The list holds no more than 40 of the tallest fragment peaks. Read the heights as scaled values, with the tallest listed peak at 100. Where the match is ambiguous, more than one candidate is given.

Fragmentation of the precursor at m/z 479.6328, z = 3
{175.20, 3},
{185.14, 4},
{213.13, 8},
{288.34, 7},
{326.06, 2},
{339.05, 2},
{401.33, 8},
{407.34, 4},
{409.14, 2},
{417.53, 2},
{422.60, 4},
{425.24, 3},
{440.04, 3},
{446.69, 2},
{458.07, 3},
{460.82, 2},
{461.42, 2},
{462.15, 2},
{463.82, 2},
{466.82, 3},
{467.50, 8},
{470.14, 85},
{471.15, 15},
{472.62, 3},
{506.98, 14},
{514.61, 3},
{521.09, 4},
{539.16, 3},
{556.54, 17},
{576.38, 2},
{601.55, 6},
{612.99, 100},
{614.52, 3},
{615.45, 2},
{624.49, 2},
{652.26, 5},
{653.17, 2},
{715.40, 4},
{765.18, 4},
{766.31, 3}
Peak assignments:
| m/z | ion |
|---|---|
| 506.98 | y10++ |
| 556.54 | y11++ +V |
| 612.99 | y12++ +L |
| 213.13 | b2 +VI |
| 326.06 | b3 +L |
| 425.24 | b4 +V |
| 407.34 | b4-H2O |
| 185.14 | a2 |
Suggested sequence: VILVGNLGAKPEVK
How sure: 0.90
Could also be: nothing close
Modified residues: none
Chemical formula: C66H117N17O18
Explained intensity: 43%
Bond coverage: 3 of 13
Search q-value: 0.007
Precursor neutral mass: 1435.877 Da

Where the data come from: Species listed for the study: Bathymodiolus thermophilus and Bathymodiolus azoricus. Sample details: material: gill tissue. Peptides were generated by digestion with trypsin. Low-resolution MS/MS; allow 0.5 m/z on fragment masses.